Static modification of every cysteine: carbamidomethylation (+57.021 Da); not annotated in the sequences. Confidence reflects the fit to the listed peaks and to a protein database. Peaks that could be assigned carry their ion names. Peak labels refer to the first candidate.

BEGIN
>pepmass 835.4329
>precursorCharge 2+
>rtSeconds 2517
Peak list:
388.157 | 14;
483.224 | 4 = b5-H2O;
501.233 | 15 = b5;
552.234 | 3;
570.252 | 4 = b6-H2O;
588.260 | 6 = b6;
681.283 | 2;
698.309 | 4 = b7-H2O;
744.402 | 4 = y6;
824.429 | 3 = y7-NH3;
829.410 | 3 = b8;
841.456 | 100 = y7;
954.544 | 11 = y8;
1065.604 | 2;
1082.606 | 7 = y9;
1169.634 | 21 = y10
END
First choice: (+27.99)-TSGNLSQIPPFDIPR
How sure: 0.15
Could also be: TS(+27.99)GNLSQIPPFDIPR (confidence 0.15); T(+27.99)SGNLSQIPPFDIPR (confidence 0.05); other (confidence 0.65)
Precursor neutral mass: 1668.851 Da

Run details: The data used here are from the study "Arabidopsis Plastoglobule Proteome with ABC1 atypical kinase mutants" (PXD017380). The analysed material came from Arabidopsis thaliana. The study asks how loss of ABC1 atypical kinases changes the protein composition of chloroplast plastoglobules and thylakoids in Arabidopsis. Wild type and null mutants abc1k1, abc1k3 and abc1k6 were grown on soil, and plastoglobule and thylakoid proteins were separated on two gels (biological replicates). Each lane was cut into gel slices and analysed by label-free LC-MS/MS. Recorded for this sample: strain: Col-0; time: 2.5 weeks growth; medium: soil, 16 hour photoperiod. Protein digestion was performed with trypsin. The measurements were made on Q Exactive.